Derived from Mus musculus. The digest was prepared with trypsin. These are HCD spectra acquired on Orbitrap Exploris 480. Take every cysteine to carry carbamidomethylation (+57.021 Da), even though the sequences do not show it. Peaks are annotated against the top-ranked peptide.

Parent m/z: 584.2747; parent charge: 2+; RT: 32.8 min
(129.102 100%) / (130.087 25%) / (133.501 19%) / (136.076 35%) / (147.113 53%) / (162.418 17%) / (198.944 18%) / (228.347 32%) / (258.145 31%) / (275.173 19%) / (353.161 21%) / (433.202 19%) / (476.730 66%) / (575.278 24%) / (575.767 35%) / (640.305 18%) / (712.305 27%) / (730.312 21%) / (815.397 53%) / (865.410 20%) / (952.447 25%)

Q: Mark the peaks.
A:
129.102 y(1)-H2O
130.087 y(1)-NH3
136.076 Imm-Y
147.113 y(1)
258.145 y(2)-NH3
275.173 y(2)
353.161 b(3)
476.730 y(7)²⁺
575.278 p-H2O²⁺
575.767 p-NH3²⁺
712.305 b(6)-H2O
730.312 b(6)
815.397 y(6)
952.447 y(7)

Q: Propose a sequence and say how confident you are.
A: TNHEFTYQK
Estimated probability: 99%

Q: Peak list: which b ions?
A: b3 and b6.

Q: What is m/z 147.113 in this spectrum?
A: The peak at m/z 147.113 is assigned to y(1), which represents the last residue (K), charge 1+.

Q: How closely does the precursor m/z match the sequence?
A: With a calculated m/z of 584.2751, the error comes to -0.7 ppm.